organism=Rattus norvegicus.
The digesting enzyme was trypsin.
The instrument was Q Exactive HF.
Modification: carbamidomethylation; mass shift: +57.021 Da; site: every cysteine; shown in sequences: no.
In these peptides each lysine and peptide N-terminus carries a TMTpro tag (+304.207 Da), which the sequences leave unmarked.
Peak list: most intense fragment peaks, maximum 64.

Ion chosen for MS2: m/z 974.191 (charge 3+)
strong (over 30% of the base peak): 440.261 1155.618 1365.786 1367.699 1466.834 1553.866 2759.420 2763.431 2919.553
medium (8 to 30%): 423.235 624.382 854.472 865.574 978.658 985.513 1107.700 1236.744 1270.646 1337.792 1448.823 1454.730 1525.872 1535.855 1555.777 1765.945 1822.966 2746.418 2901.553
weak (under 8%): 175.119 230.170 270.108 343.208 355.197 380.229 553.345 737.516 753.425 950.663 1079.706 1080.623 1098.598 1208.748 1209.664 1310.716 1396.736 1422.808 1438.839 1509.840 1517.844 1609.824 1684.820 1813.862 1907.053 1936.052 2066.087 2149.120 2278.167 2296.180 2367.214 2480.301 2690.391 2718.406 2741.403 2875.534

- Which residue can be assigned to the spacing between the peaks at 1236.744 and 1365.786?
  Here the gap is 129.042, a match for glutamate (E) with its residue mass of 129.043.

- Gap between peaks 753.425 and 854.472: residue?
  Spacing 101.047 -> threonine (T), residue mass 101.048.

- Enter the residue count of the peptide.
  Residue count: 21.

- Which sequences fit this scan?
  KQLEEETSPDGIMTEALPPAR
Confidence: 0.99

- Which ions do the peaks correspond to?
  1367.699 → y13
1155.618 → y11
440.261 → y4
1553.866 → b8
1466.834 → b7
1365.786 → b6
985.513 → y9
1535.855 → b8-H2O
1822.966 → b11
1236.744 → b5
1107.700 → b4
1765.945 → b10
854.472 → y8
1454.730 → y14
624.382 → y6
423.235 → y4-NH3
1555.777 → y15
1448.823 → b7-H2O
1525.872 → a8
978.658 → b3
865.574 → b2
1337.792 → a6
1270.646 → y12
737.516 → b1
753.425 → y7
175.119 → y1
1684.820 → y16
1438.839 → a7
553.345 → y5
1813.862 → y17
1208.748 → a5
1936.052 → b12
1098.598 → y10
950.663 → a3
343.208 → y3
1079.706 → a4
270.108 → internal PDG

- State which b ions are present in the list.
  b1, b2, b3, b4, b5, b6, b7, b8, b10, b11 and b12.